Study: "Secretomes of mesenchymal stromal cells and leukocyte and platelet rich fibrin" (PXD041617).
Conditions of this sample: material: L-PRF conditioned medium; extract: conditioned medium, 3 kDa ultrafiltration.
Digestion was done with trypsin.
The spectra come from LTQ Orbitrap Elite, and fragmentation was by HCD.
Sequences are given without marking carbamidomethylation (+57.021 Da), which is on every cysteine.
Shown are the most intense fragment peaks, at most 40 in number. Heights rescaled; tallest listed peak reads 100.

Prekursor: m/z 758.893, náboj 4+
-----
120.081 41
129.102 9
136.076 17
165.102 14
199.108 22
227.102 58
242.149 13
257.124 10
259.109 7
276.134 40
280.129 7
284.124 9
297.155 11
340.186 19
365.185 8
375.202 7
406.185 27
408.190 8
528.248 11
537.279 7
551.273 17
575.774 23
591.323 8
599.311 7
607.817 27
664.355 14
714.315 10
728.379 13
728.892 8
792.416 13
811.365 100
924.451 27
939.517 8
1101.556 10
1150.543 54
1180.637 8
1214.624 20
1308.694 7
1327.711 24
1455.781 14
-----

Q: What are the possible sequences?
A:
1) FQVDNNNRLLLQQVSLPELPGEYSMK (99%)

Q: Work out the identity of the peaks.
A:
imm F: 120.081
y1-H2O: 129.102
imm Y: 136.076
int(PE-CO): 199.108
int(PE): 227.102
int(LQ): 242.149
int(QQ): 257.124
b2-NH3: 259.109
b2: 276.134
int(PGE): 284.124
int(LPE): 340.186
y3: 365.185
b3: 375.202
y7++: 406.185
y4: 528.248
b9++: 551.273
y10++: 575.774
b10++: 607.817
b11++: 664.355
y6: 714.315
b13++: 792.416
y7: 811.365
y8: 924.451
y10: 1150.543
b10: 1214.624
b11: 1327.711
b12: 1455.781